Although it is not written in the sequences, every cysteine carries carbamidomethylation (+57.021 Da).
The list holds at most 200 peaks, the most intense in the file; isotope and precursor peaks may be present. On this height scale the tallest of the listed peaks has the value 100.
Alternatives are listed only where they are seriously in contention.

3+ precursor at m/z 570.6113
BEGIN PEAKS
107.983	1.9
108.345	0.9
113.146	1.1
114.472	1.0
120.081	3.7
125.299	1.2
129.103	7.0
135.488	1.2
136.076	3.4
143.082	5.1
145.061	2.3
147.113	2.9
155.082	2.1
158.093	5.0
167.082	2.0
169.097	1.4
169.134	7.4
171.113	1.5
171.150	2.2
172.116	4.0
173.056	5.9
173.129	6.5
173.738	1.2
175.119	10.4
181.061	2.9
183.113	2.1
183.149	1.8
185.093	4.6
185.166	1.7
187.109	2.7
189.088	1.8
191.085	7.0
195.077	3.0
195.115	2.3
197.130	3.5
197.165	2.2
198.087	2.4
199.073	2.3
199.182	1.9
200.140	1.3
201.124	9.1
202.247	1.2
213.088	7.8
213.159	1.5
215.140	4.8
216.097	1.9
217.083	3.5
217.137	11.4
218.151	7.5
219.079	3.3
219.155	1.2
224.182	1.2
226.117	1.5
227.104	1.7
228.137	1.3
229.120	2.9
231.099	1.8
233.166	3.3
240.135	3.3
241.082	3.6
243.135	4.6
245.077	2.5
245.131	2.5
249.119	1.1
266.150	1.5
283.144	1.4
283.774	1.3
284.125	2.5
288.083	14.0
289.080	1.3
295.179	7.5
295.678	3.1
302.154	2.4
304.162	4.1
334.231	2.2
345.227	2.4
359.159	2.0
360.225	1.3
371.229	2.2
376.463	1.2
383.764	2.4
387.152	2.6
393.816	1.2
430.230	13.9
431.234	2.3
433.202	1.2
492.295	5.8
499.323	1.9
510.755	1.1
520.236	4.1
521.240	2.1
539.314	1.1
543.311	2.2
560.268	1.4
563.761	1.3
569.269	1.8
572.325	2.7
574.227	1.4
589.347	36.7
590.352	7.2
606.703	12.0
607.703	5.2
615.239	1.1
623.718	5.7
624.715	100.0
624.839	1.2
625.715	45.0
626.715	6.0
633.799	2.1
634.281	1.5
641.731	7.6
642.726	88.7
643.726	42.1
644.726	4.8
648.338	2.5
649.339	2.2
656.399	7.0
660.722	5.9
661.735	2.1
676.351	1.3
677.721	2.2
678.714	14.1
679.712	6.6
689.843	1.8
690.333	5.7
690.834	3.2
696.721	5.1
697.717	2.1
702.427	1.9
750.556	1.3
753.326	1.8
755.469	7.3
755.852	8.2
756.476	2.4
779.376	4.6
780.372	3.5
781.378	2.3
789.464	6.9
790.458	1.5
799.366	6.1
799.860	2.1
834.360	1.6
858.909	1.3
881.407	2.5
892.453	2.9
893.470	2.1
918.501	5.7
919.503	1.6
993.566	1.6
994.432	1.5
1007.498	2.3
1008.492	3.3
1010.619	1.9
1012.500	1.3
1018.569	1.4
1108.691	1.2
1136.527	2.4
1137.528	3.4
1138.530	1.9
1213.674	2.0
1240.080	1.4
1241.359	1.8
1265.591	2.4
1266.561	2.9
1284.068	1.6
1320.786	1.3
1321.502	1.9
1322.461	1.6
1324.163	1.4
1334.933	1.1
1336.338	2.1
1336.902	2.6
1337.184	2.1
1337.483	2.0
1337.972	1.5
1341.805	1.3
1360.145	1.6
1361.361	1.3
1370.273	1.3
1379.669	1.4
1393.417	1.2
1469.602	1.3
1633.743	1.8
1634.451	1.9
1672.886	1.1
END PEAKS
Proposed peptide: ISMLEEDIMKSEER [very likely]
Mods: none
Elemental formula: C70H120N18O27S2
Monoisotopic mass: 1708.8012 Da
Mass error: +6.4 ppm
Cleavages seen: 12 of 13
Precursor neutral mass: 1708.812 Da
Peak identities: y1 175.119, y2 304.162, y3 433.202, y4 520.236, y5 648.338, y6 779.376, y7 892.453, y8 1007.498, y9 1136.527, y10 1265.591, y11(2+) 689.843, b2 201.124, y1-NH3 158.093, b2-H2O 183.113, a2 173.129, y4+i 521.240

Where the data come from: Sample origin: Mytilus galloprovincialis. Digestive gland homogenised in RIPA buffer; 100 µg protein digested by FASP with trypsin, STAGE-tip cleanup; nano RSLC separation, positive ESI on Orbitrap Velos Pro, data-dependent top-10 CID, label-free. Sample details: material: digestive gland. Digestion: trypsin. The instrument used was LTQ Orbitrap Velos.